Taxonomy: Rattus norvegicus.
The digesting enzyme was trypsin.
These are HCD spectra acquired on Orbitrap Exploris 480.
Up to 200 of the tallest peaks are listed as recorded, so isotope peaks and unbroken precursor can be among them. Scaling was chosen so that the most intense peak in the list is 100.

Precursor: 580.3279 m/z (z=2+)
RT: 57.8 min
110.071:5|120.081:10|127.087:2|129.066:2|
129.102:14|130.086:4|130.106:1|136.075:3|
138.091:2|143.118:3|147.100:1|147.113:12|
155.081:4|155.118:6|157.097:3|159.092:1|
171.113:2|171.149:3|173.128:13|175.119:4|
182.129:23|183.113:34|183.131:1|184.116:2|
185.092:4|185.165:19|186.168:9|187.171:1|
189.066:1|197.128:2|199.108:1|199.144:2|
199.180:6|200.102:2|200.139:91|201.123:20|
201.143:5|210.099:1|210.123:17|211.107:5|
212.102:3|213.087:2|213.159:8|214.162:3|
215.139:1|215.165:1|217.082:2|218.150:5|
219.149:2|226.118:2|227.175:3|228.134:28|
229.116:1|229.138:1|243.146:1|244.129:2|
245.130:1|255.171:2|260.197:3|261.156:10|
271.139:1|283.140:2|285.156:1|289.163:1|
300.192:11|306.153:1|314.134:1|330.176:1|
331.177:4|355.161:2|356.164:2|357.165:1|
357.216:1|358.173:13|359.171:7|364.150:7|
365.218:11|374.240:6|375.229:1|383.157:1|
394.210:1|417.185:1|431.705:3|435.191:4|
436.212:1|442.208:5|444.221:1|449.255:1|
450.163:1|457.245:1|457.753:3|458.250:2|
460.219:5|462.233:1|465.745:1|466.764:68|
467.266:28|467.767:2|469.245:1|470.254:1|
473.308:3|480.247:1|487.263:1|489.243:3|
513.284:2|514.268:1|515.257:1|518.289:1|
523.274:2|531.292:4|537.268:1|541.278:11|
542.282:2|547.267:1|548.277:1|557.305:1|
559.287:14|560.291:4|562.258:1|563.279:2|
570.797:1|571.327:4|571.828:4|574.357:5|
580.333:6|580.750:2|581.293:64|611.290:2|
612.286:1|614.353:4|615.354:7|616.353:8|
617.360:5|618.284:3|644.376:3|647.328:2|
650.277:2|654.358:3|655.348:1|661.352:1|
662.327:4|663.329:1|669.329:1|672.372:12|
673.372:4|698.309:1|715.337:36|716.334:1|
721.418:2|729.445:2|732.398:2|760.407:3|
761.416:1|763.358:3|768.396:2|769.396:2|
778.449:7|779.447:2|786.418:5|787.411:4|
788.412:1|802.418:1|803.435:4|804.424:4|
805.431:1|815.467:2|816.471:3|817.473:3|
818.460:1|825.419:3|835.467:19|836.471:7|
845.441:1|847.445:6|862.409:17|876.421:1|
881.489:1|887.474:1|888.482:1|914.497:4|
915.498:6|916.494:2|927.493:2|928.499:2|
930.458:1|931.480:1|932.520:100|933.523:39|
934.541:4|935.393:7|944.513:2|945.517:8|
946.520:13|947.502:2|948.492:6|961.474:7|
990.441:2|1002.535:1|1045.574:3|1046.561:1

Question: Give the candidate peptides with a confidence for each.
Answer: QVPGGFTVINK
Assignment confidence: 0.99

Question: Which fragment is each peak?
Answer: 932.520 -> y9; 200.139 -> a2; 466.764 -> y9(2+); 933.523 -> y9 13C; 228.134 -> b2; 467.266 -> y9(2+) 13C; 185.165 -> int VI-CO; 835.467 -> y8; 210.123 -> b2-H2O; 129.102 -> y1-H2O; 559.287 -> int PGGFTV; 147.113 -> y1; 120.081 -> imm F; 261.156 -> y2; 213.159 -> int VI; 778.449 -> y7; 359.171 -> int PGGF; 836.471 -> y8 13C; 915.498 -> y9-NH3; 374.240 -> y3; 574.357 -> y5; 211.107 -> b2-NH3; 460.219 -> int PGGFT; 786.418 -> b8; 201.143 -> a2 13C; 155.081 -> int PG; 571.327 -> prec-H2O(2+); 571.828 -> prec-H2O(2+) 13C; 130.086 -> y1-NH3; 560.291 -> int PGGFTV 13C; 212.102 -> int PGG; 473.308 -> y4; 779.447 -> y7 13C; 467.767 -> y9(2+) 13C2; 244.129 -> y2-NH3; 721.418 -> y6; 916.494 -> y9-NH3 13C; 197.128 -> int VP; 127.087 -> int PG-CO; 243.146 -> y2-H2O; 881.489 -> b9-H2O; 669.329 -> b7-H2O; 229.138 -> b2 13C; 357.216 -> y3-NH3; 130.106 -> y1-H2O 13C
Another precursor seems to contribute: SLVFPEAENR (2+, m/z 581.30): 175.119 -> y1; 201.123 -> b2; 289.163 -> y2; 300.192 -> b3; 489.243 -> y4; 618.284 -> y5; 715.337 -> y6; 862.409 -> y7; 961.474 -> y8